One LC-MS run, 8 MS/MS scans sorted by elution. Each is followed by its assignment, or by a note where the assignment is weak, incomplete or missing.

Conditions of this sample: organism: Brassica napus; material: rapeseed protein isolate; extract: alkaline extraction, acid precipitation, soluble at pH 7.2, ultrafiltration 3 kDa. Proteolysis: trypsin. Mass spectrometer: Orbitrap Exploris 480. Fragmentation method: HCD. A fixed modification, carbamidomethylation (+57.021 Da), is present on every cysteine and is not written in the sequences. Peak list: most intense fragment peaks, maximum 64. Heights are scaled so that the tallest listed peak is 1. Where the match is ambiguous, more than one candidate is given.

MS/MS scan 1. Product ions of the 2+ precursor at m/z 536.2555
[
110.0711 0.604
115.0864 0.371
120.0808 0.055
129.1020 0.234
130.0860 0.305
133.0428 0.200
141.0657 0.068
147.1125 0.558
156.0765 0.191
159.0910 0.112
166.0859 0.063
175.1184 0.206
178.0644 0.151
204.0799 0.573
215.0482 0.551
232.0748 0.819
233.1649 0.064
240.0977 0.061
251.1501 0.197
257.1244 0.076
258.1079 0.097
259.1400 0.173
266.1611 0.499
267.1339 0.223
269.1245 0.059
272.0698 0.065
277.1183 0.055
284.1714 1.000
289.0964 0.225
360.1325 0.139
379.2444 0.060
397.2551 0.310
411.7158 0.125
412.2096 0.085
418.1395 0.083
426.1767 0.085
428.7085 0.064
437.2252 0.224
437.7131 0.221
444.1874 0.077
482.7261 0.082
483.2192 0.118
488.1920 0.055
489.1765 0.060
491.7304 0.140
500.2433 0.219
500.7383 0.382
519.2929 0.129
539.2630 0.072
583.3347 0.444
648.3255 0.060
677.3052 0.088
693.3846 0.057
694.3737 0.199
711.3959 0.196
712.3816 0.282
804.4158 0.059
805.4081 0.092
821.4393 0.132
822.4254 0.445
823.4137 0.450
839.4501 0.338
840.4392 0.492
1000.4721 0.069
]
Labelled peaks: y1 (147.1125) | y2 (284.1714) | y3 (397.2551) | y4 (583.3347) | y5 (712.3816) | y6 (840.4392) | y7 (1000.4721) | y7²⁺ (500.7383) | b2 (232.0748) | b3 (360.1325) | b4 (489.1765) | y1-H2O (129.1020) | y1-NH3 (130.0860) | y2-H2O (266.1611) | y3-H2O (379.2444) | y6-NH3 (823.4137) | y6-NH3²⁺ (412.2096) | a2 (204.0799) | LH internal (251.1501) | QQ[Deamidated] internal (258.1079) | CQ internal (289.0964) | CQQ[Deamidated] internal (418.1395) | QQ[Deamidated]W internal (444.1874) | imm(H) (110.0711) | imm(C(cam)) (133.0428) | imm(W) (159.0910)
Rank 1: ACQQ[Deamidated]WLHK
Estimated confidence: tentative
Also possible: ACQ[Deamidated]QWLHK [speculative]; ACQQWLHK with an M+1 precursor [speculative]

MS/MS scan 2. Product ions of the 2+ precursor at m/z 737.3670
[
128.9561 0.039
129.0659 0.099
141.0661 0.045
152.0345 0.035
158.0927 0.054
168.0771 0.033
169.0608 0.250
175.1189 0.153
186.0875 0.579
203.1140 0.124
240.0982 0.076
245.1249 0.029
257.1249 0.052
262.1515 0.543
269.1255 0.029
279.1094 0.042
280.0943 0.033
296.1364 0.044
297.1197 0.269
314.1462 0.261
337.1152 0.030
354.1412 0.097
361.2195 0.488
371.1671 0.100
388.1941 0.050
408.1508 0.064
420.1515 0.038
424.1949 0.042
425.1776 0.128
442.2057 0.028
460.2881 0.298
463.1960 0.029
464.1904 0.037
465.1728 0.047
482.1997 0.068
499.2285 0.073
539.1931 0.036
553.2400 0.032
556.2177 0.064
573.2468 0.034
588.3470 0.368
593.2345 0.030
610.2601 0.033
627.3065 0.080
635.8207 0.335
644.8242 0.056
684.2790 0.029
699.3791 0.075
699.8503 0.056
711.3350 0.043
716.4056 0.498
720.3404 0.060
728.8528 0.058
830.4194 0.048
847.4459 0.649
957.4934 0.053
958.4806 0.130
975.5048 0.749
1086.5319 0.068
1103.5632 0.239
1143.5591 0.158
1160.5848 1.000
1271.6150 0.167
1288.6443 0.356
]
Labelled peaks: y1 (175.1189) | y2 (262.1515) | y3 (361.2195) | y4 (460.2881) | y5 (588.3470) | y6 (716.4056) | y7 (847.4459) | y8 (975.5048) | y9 (1103.5632) | y10 (1160.5848) | y11 (1288.6443) | y11²⁺ (644.8242) | b2 (186.0875) | b3 (314.1462) | b4 (371.1671) | b5 (499.2285) | y2-NH3 (245.1249) | y6-NH3 (699.3791) | y7-NH3 (830.4194) | y8-H2O (957.4934) | y8-NH3 (958.4806) | y9-NH3 (1086.5319) | y10-NH3 (1143.5591) | y11-NH3 (1271.6150) | y11-H2O²⁺ (635.8207) | y12-H2O²⁺ (699.8503) | b2-H2O (168.0771) | b2-NH3 (169.0608) | b3-H2O (296.1364) | b3-NH3 (297.1197) | b4-NH3 (354.1412) | b5-NH3 (482.1997) | b6-NH3 (610.2601) | a2 (158.0927) | parent-NH3²⁺ (728.8528) | QQ internal (257.1249) | QQGQ internal (442.2057)
Rank 1: GQQGQQMQQVVSR
Estimated confidence: firm

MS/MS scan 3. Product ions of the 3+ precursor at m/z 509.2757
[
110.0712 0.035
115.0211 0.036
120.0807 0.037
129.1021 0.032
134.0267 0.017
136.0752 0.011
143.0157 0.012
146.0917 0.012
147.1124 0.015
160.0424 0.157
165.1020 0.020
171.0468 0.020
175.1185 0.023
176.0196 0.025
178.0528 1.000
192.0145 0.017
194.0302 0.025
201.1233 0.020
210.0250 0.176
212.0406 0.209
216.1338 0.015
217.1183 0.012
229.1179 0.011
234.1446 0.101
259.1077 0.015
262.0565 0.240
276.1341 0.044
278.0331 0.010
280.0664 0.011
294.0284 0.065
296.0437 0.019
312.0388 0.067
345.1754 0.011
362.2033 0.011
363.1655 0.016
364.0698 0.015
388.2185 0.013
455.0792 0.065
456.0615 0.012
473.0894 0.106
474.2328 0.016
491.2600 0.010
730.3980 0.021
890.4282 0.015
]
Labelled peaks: y1 (147.1124) | y4 (388.2185) | y1-H2O (129.1021) | b2-H2O²⁺ (120.0807)
Rank 1: KQQQQPLTWPSGK
Estimated confidence: speculative

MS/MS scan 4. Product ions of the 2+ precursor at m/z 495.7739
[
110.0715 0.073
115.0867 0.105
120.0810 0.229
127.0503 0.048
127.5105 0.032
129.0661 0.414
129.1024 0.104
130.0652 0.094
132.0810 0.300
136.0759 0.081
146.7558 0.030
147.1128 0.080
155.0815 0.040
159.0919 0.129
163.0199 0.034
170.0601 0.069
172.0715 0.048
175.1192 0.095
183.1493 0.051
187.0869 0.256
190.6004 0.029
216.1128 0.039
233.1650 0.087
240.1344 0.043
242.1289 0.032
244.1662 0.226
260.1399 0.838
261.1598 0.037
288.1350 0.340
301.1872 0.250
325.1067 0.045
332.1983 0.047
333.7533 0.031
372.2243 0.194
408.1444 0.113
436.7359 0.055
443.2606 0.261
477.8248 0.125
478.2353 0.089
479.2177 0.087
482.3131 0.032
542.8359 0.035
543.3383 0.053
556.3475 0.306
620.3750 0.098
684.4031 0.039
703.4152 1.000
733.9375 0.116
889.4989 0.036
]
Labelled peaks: y1 (147.1128) | y2 (244.1662) | y3 (301.1872) | y4 (372.2243) | y5 (443.2606) | y6 (556.3475) | y7 (703.4152) | y8 (889.4989) | b2 (288.1350) | y1-H2O (129.1024) | y8-NH3²⁺ (436.7359) | a2 (260.1399) | AG internal (129.0661) | GP internal (155.0815) | FI-CO internal (233.1650) | FI internal (261.1598) | FIA internal (332.1983) | imm(F) (120.0810) | imm(W) (159.0919)
Rank 1: TWFIAAGPK
Estimated confidence: firm

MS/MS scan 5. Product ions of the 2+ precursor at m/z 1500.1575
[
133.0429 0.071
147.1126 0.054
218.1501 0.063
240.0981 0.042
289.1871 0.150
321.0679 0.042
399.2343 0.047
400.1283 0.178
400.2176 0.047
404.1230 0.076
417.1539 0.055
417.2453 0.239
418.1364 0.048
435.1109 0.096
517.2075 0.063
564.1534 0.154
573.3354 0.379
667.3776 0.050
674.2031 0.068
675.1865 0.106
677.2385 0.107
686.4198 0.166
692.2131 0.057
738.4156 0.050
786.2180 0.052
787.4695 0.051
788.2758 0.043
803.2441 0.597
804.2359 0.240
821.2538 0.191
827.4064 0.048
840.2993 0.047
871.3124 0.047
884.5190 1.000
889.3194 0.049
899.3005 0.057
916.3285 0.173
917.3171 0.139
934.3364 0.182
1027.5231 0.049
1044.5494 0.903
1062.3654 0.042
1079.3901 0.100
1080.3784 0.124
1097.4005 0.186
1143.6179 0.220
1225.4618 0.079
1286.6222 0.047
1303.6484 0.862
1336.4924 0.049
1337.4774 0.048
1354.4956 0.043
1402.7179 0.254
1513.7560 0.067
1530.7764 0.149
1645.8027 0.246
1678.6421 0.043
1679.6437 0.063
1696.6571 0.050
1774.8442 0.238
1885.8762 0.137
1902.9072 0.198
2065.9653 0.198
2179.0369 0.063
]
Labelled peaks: y1 (147.1126) | y2 (218.1501) | y3 (289.1871) | y4 (417.2453) | y5 (573.3354) | y6 (686.4198) | y7 (787.4695) | y8 (884.5190) | y9 (1044.5494) | y10 (1143.6179) | y11 (1303.6484) | y12 (1402.7179) | y13 (1530.7764) | y14 (1645.8027) | y15 (1774.8442) | y16 (1902.9072) | y17 (2065.9653) | y18 (2179.0369) | b3 (418.1364) | b5 (692.2131) | b6 (821.2538) | b7 (934.3364) | b8 (1097.4005) | b9 (1225.4618) | b10 (1354.4956) | b13 (1696.6571) | y4-H2O (399.2343) | y4-NH3 (400.2176) | y9-NH3 (1027.5231) | y11-NH3 (1286.6222) | y13-NH3 (1513.7560) | y16-NH3 (1885.8762) | b2-H2O (240.0981) | b3-H2O (400.1283) | b5-H2O (674.2031) | b5-NH3 (675.1865) | b6-H2O (803.2441) | b6-NH3 (804.2359) | b7-H2O (916.3285) | b7-NH3 (917.3171) | b8-H2O (1079.3901) | b8-NH3 (1080.3784) | b10-H2O (1336.4924) | b10-NH3 (1337.4774) | b13-H2O (1678.6421) | b13-NH3 (1679.6437) | CC internal (321.0679) | CNE internal (404.1230) | CCN internal (435.1109) | CNEL internal (517.2075) | CCNE internal (564.1534) | PTLK[Formyl]QA internal (667.3776) | imm(C(cam)) (133.0429)
Rank 1: EQCCNELYQEDQVCVCPTLK[Formyl]QAAK
Estimated confidence: good

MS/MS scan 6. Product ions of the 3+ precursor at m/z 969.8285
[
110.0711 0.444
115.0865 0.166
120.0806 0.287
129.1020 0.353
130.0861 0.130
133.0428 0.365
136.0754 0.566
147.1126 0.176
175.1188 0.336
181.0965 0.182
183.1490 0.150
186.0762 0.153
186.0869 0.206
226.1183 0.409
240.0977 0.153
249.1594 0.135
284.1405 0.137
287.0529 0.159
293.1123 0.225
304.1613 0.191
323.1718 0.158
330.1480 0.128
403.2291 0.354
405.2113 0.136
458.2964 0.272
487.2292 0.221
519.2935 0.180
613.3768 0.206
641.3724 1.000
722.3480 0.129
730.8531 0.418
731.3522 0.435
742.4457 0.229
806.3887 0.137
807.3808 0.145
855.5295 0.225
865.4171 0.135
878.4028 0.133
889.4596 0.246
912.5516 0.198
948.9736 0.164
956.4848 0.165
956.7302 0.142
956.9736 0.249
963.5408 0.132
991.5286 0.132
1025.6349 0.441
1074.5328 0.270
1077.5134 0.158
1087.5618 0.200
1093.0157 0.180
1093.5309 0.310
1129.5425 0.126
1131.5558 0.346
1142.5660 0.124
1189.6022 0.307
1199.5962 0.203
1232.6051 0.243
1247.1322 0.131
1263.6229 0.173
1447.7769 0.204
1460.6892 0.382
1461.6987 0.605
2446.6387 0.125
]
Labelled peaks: y1 (175.1188) | y2 (304.1613) | y3 (403.2291) | y7 (889.4596) | y9 (1074.5328) | y10 (1131.5558) | y11 (1232.6051) | y13 (1460.6892) | y13²⁺ (730.8531) | b7 (742.4457) | b8 (855.5295) | b9 (912.5516) | b10 (1025.6349) | PMT internal (330.1480) | CNLV internal (487.2292) | imm(C(cam)) (133.0428) | imm(Y) (136.0754) | y13²⁺ 13C (731.3522) | y13 13C (1461.6987)
Rank 1: KTTQALVIGIYEEPMTGGQCNLVVER with an M+1 precursor
Estimated confidence: good

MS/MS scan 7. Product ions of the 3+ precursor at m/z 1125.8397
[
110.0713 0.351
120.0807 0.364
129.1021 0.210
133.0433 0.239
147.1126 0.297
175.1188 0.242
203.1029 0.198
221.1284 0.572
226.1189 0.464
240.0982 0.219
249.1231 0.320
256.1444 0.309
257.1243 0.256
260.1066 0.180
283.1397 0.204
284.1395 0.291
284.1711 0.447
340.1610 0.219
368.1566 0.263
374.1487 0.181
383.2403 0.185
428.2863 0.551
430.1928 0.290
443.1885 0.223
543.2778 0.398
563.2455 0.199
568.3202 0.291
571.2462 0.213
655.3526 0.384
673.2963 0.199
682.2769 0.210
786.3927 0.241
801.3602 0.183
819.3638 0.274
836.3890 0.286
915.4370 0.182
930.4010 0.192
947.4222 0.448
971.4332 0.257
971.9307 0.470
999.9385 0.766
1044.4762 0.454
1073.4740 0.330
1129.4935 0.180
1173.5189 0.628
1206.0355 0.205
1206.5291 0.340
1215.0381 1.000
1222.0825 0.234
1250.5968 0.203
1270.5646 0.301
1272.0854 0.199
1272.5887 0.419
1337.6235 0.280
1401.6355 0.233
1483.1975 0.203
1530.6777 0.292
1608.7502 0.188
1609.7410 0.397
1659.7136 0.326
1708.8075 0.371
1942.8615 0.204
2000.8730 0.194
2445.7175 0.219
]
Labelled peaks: y1 (147.1126) | y2 (284.1711) | y3 (383.2403) | y5 (568.3202) | y6 (655.3526) | y7 (786.3927) | y8 (915.4370) | y10 (1173.5189) | y11 (1272.5887) | y12 (1401.6355) | y13 (1530.6777) | y14 (1659.7136) | y17²⁺ (971.4332) | y18²⁺ (999.9385) | y19²⁺ (1073.4740) | y21²⁺ (1215.0381) | b2 (249.1231) | b5 (563.2455) | b7 (819.3638) | b8 (947.4222) | b9 (1044.4762) | y1-H2O (129.1021) | y21-H2O²⁺ (1206.0355) | y21-NH3²⁺ (1206.5291) | y22-NH3²⁺ (1270.5646) | b6-H2O (673.2963) | b7-H2O (801.3602) | b8-NH3 (930.4010) | a2 (221.1284) | QP internal (226.1189) | PW-CO internal (256.1444) | QQ internal (257.1243) | PGQ internal (283.1397) | PW internal (284.1395) | GPGQ internal (340.1610) | QGEQ internal (443.1885) | imm(H) (110.0713) | imm(F) (120.0807) | y17²⁺ 13C (971.9307)
Rank 1: TFQGEQQQPWFGPGQEEEVEEEMSGQVHK
Estimated confidence: firm

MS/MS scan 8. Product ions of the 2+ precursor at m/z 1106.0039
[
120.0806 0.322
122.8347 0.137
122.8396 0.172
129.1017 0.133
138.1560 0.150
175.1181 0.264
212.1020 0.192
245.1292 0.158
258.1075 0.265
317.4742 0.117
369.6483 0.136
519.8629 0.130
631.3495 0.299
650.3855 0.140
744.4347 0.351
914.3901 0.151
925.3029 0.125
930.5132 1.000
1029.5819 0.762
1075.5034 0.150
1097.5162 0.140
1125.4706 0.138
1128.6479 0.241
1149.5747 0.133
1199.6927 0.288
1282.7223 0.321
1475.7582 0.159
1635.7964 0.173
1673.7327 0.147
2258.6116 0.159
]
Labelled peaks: y1 (175.1181) | y5 (631.3495) | y6 (744.4347) | y7 (930.5132) | y8 (1029.5819) | y9 (1128.6479) | y10 (1199.6927) | y12 (1475.7582) | y13 (1635.7964) | b3 (258.1075) | y11-CH4SO (1282.7223)
Rank 1: DAACSACEM[Oxidation]AVVWIQSQLR
Estimated confidence: firm